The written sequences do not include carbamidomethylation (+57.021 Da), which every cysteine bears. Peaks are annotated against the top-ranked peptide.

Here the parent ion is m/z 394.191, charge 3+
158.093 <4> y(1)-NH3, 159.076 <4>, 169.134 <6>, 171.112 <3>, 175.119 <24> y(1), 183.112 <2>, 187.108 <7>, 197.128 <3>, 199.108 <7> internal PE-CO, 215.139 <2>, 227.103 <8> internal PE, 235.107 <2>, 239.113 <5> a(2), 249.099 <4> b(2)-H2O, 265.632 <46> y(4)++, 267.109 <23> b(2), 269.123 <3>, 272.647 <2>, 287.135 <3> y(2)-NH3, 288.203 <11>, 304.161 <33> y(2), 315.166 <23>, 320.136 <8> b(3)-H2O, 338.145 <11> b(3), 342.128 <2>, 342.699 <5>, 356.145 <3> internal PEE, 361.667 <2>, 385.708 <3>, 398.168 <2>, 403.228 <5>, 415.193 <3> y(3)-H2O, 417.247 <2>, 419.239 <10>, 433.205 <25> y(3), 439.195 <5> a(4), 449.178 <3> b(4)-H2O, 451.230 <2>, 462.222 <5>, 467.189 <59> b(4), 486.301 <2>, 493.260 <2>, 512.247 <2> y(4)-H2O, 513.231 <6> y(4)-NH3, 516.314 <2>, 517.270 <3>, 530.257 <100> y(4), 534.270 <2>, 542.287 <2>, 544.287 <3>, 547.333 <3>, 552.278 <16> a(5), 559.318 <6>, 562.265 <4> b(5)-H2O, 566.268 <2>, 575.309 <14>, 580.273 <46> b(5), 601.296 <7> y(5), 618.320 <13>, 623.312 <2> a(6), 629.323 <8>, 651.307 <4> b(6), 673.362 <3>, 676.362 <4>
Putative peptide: HEAELAPEER
Estimated probability: 0.99
Modified residues: none
Formula: C49H77N15O19
Explained intensity: 72%
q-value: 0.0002
Protein: Ribosome hibernation promoting factor (hpf, O67537)
Protein's organism: Aquifex aeolicus
Measured neutral mass: 1179.551 Da
Termini: one end was not made by the enzyme

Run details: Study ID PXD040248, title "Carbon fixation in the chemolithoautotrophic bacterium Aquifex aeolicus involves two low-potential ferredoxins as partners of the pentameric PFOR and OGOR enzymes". The sample comes from Aquifex aeolicus. Recorded for this sample: strain: VF5; material: cells; medium: SME mineral medium with thiosulfate under H2/CO2; time: late exponential phase; extract: total protein extract (5% SDS), S-Trap digestion. Peptides were produced with trypsin as the protease. Setup: Q Exactive, HCD.